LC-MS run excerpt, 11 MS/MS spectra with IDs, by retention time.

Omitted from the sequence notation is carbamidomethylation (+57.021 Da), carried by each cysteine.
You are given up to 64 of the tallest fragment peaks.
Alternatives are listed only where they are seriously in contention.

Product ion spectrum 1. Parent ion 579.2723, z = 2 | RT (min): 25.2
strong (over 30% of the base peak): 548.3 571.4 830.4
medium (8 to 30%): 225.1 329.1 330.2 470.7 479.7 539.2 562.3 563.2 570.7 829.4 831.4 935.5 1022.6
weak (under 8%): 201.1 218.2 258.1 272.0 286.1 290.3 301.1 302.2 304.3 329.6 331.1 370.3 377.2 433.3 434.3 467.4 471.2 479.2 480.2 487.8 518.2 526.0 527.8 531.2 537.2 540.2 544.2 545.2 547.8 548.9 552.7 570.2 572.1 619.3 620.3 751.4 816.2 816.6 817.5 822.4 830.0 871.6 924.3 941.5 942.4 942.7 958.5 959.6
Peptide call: AEQPIADEER
Confidence: 0.99
Molecular formula: C47H76N14O20
Explained intensity: 23%
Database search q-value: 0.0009
Protein match: Glucose-methanol-choline oxidoreductase N-terminal domain-containing protein (AB1Y20_016474, A0AB34IGA6)
Taxon: Prymnesium parvum
Peak annotations: 548.3 y_4, 329.1 b_3, 479.7 y_8++, 829.4 y_7, 539.2 b_5, 201.1 b_2, 619.3 y_5, 433.3 y_3, 304.3 y_2, 531.2 y_4-NH3, 301.1 a_3

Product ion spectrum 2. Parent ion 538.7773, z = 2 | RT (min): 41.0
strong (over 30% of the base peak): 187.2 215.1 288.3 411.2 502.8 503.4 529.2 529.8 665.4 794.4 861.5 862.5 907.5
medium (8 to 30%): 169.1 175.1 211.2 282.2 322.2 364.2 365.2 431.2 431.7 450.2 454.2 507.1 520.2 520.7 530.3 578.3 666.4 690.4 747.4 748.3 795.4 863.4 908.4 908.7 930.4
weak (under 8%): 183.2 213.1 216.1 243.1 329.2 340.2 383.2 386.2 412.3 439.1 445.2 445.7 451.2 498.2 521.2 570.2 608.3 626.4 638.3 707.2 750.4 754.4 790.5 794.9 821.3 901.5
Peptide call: APLESQQFR via the M+1 peak
Confidence: 0.99
Molecular formula: C47H74N14O15
Explained intensity: 44%
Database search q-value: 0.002
Protein match: Dynein light chain (AB1Y20_023717, A0AB34JGN4)
Taxon: Prymnesium parvum
Peak annotations: 665.4 y_5, 502.8 y_8++, 529.2 parent-H2O++, 794.4 y_6, 411.2 b_4, 907.5 y_7, 666.4 y_5 iso1, 322.2 y_2, 578.3 y_4, 454.2 y_7++, 175.1 y_1, 450.2 y_3, 908.4 y_7 iso1, 169.1 b_2, 282.2 b_3, 901.5 b_8, 754.4 b_7, 608.3 b_6-H2O, 451.2 y_3 iso1, 498.2 b_5, 626.4 b_6, 412.3 b_4 iso1

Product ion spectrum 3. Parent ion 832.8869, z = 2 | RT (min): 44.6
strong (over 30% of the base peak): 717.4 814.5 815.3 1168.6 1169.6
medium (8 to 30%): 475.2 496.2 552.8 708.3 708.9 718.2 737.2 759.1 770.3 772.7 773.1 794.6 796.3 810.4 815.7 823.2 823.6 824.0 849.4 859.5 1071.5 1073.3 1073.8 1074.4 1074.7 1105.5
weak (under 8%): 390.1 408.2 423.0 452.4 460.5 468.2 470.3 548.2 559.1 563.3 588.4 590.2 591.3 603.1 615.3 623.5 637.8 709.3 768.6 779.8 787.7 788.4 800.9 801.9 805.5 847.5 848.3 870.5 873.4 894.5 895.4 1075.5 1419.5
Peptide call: TEQHPSLTFSQCTK via the M+1 peak
Confidence: 0.99
Molecular formula: C70H110N20O25S
Explained intensity: 38%
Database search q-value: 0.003
Protein match: cellulose 1,4-beta-cellobiosidase (non-reducing end) (AB1Y20_002303, A0AB34JAQ8)
Taxon: Prymnesium parvum
Peak annotations: 717.4 y_12++, 1168.6 y_10, 1169.6 y_10 iso1, 823.6 parent-H2O++, 773.1 y_13-H2O++, 496.2 b_4, 770.3 y_6, 1071.5 y_9, 408.2 y_3, 468.2 a_4, 390.1 y_3-H2O, 623.5 y_5, 894.5 b_8

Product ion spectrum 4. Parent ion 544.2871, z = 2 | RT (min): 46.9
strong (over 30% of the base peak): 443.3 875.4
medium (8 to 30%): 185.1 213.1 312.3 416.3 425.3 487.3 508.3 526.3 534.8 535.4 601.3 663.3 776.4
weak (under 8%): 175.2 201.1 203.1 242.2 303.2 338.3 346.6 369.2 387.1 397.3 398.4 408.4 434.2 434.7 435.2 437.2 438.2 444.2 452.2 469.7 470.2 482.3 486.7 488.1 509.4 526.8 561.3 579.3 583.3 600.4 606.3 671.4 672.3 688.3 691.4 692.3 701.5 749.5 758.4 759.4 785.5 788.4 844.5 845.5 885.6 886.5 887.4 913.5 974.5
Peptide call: LSQSYAVYR via the M+1 peak
Confidence: 0.90
Molecular formula: C49H75N13O15
Explained intensity: 42%
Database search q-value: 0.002
Protein match: oligopeptidase A (AB1Y20_021400, A0AB34JI59)
Taxon: Prymnesium parvum
Peak annotations: 443.3 y_7++, 487.3 y_8++, 312.3 b_3-NH3, 416.3 b_4, 508.3 y_4, 534.8 parent-H2O++, 758.4 y_6, 338.3 y_2, 437.2 y_3, 579.3 b_5, 759.4 y_6 iso1, 175.2 y_1, 671.4 y_5, 509.4 y_4 iso1

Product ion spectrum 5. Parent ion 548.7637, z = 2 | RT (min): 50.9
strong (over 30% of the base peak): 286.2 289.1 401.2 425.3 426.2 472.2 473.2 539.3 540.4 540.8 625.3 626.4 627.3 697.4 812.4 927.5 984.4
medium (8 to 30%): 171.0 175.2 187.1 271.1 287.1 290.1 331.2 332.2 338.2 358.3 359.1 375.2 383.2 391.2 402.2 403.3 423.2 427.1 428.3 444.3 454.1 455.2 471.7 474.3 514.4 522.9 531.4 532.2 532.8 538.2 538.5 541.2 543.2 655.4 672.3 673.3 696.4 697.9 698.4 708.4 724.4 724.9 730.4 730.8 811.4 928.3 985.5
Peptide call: LGDDASLSYR
Confidence: 0.99
Molecular formula: C46H73N13O18
Explained intensity: 27%
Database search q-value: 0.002
Protein match: Uncharacterized protein (AB1Y20_012059, A0AB34IME0)
Taxon: Prymnesium parvum
Peak annotations: 425.3 y_3, 625.3 y_5, 472.2 b_5, 539.3 parent-H2O++, 401.2 b_4, 286.2 b_3, 696.4 y_6, 538.5 y_4, 338.2 y_2, 171.0 b_2, 811.4 y_7, 175.2 y_1, 383.2 b_4-H2O, 672.3 b_7

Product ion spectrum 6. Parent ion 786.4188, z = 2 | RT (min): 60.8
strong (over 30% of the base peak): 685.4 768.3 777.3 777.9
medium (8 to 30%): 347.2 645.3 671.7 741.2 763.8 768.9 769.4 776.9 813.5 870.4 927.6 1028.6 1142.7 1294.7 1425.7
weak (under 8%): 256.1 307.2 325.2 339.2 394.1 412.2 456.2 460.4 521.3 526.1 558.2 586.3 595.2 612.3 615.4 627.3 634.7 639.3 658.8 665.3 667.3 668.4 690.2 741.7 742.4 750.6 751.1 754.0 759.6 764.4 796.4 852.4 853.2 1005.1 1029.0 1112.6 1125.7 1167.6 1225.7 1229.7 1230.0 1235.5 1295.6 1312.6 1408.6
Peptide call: (+27.99)-LNSSNTNKPQLSIK
Confidence: 0.90
Molecular formula: C66H114N20O24
Explained intensity: 50%
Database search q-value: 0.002
Protein match: Large ribosomal subunit protein uL15/eL18 domain-containing protein (AB1Y20_005799, A0AB34J2N5)
Taxon: Prymnesium parvum
Peak annotations: 685.4 y_6, 777.3 parent-H2O++, 645.3 b_6, 347.2 y_3, 1425.7 b_13, 1142.7 y_10, 741.2 b_7-H2O, 813.5 y_7, 927.6 y_8, 870.4 b_8-NH3, 1294.7 b_12-H2O, 1028.6 y_9, 658.8 y_12++, 1229.7 y_11, 460.4 y_4, 1225.7 b_11, 615.4 y_11++, 1312.6 b_12, 627.3 b_6-H2O, 325.2 b_3-H2O, 667.3 y_6-H2O, 1112.6 b_10, 796.4 y_7-NH3, 412.2 b_4-H2O, 256.1 b_2

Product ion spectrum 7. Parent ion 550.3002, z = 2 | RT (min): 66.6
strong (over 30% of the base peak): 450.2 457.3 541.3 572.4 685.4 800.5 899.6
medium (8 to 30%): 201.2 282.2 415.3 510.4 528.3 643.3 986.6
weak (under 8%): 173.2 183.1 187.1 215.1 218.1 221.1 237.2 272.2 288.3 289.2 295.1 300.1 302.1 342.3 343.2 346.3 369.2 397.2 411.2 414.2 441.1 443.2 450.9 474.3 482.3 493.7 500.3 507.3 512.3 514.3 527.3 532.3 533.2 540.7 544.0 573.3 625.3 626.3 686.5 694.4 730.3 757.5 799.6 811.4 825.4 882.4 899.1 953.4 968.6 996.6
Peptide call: ISVDLDPAAAK
Confidence: 0.99
Molecular formula: C48H82N12O17
Explained intensity: 84%
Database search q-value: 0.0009
Protein match: DUF6815 domain-containing protein (AB1Y20_002247, A0AB34J8L2)
Taxon: Prymnesium parvum
Peak annotations: 899.6 y_9, 800.5 y_8, 572.4 y_6, 685.4 y_7, 457.3 y_5, 541.3 parent-H2O++, 450.2 y_9++, 986.6 y_10, 201.2 b_2, 415.3 b_4, 282.2 b_3-H2O, 643.3 b_6, 528.3 b_5, 510.4 b_5-H2O, 173.2 a_2, 625.3 b_6-H2O, 218.1 y_2, 573.3 y_6 iso1, 300.1 b_3, 397.2 b_4-H2O, 953.4 b_10, 289.2 y_3, 686.5 y_7 iso1, 183.1 b_2-H2O, 968.6 y_10-H2O, 811.4 b_8, 342.3 y_4-H2O

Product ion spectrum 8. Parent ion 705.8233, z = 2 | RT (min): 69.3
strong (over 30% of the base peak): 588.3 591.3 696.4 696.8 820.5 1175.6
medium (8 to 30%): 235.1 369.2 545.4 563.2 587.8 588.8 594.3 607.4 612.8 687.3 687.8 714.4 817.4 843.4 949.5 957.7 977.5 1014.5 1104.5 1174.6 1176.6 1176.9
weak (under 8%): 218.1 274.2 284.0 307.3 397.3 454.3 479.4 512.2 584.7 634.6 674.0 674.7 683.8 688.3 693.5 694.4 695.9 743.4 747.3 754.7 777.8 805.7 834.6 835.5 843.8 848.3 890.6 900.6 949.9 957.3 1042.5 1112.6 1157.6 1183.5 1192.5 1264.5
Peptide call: (+27.99)-TGPLGHPETWCK
Confidence: 0.85
Molecular formula: C62H91N17O19S
Explained intensity: 30%
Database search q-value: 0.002
Protein match: fructose-bisphosphate aldolase (AB1Y20_017193, A0AB34IAX9)
Taxon: Prymnesium parvum
Peak annotations: 820.5 y_6, 696.4 parent-H2O++, 591.3 b_6, 1014.5 y_8, 612.8 y_10++, 1104.5 b_10, 594.3 y_4, 817.4 b_8, 369.2 a_4, 454.3 b_5, 284.0 b_3, 307.3 y_2, 688.3 b_7, 397.3 b_4, 479.4 y_7++

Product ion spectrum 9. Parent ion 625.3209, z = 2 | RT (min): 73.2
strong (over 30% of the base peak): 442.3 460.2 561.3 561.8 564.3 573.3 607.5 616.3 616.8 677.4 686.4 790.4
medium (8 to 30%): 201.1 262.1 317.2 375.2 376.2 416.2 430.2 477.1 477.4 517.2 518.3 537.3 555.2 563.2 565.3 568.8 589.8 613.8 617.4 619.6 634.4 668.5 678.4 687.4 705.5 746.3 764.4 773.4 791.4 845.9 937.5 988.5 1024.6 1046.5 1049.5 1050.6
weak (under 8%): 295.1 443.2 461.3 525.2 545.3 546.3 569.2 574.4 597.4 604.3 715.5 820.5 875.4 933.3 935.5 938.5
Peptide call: AGPSFLLSTNDK
Confidence: 0.99
Molecular formula: C55H88N14O19
Explained intensity: 62%
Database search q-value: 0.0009
Protein match: Serine/threonine-protein phosphatase 2A 55 kDa regulatory subunit B (AB1Y20_015080, A0AB34K0D0)
Taxon: Prymnesium parvum
Peak annotations: 564.3 y_5, 616.3 parent-H2O++, 561.3 y_10++, 790.4 y_7, 677.4 y_6, 686.4 b_7, 573.3 b_6, 442.3 b_5-H2O, 460.2 b_5, 791.4 y_7 iso1, 937.5 y_8, 687.4 b_7 iso1, 773.4 b_8, 555.2 b_6-H2O, 376.2 y_3, 678.4 y_6 iso1, 668.5 b_7-H2O, 565.3 y_5 iso1, 262.1 y_2, 589.8 y_11++, 988.5 b_10, 1024.6 y_9, 461.3 b_5 iso1, 546.3 y_5-H2O, 938.5 y_8 iso1, 574.4 b_6 iso1, 295.1 b_4-H2O, 545.3 a_6

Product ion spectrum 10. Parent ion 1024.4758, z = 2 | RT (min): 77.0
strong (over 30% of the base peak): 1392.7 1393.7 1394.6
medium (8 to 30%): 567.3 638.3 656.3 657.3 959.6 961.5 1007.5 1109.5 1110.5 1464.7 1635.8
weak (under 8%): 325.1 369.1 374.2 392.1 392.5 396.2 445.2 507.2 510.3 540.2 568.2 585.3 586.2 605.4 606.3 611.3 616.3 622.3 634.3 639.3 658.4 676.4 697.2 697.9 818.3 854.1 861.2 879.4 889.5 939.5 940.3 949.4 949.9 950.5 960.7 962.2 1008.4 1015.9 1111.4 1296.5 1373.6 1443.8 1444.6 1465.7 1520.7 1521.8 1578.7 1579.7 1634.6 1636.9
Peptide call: EAAAAGGGAPSVCCLACAGGIK
Confidence: 0.90
Molecular formula: C82H138N26O29S3
Explained intensity: 30%
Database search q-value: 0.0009
Protein match: EF-hand domain-containing protein (AB1Y20_020672, A0AB34JY38)
Taxon: Prymnesium parvum
Peak annotations: 1392.7 y_13, 638.3 b_9-H2O, 656.3 b_9, 567.3 b_8-H2O, 1109.5 y_10, 639.3 b_9-H2O iso1, 605.4 y_6, 676.4 y_7, 585.3 b_8, 568.2 b_8-H2O iso1, 396.2 b_5-H2O, 949.4 y_9, 939.5 b_12, 1520.7 y_15, 510.3 b_7-H2O, 374.2 y_4, 325.1 b_4-H2O, 1443.8 b_16, 606.3 y_6 iso1

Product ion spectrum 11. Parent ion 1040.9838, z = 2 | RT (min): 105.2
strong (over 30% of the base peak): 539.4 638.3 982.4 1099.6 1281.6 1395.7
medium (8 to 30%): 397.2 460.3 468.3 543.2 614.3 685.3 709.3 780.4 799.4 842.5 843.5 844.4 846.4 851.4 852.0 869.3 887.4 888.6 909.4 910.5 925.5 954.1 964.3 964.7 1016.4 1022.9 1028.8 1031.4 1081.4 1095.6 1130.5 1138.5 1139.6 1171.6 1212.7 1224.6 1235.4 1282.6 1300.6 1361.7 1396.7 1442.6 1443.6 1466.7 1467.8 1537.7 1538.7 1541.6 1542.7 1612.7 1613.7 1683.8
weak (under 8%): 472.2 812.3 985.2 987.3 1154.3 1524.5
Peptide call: AEAAEAAANGEWEAAVAAYSK via the M+1 peak
Confidence: 0.99
Molecular formula: C90H134N24O33
Explained intensity: 55%
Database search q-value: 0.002
Protein match: Uncharacterized protein (AB1Y20_004195, A0AB34J706)
Taxon: Prymnesium parvum
Peak annotations: 1395.7 y_13, 539.4 y_5, 1281.6 y_12, 638.3 y_6, 1466.7 y_14, 1541.6 b_16, 1396.7 y_13 iso1, 1095.6 y_10, 1467.8 y_14 iso1, 1537.7 y_15, 780.4 y_8, 397.2 y_3, 909.4 y_9, 1542.7 b_16 iso1, 709.3 y_7, 1031.4 parent-H2O++, 614.3 b_7, 685.3 b_8, 1224.6 y_11, 1683.8 b_18, 1538.7 y_15 iso1, 468.3 y_4, 910.5 y_9 iso1, 1171.6 b_12, 1442.6 b_15, 1612.7 b_17, 1613.7 b_17 iso1, 799.4 b_9, 1300.6 b_13, 543.2 b_6, 472.2 b_5, 985.2 b_11, 1154.3 b_12-NH3, 1524.5 b_16-NH3

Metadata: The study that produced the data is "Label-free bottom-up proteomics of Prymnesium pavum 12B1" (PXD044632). Source organism: Prymnesium parvum. The proteins were cleaved with trypsin. The instrument was Orbitrap Fusion, and the fragmentation method was CID. Fragment tolerance: 0.5 m/z.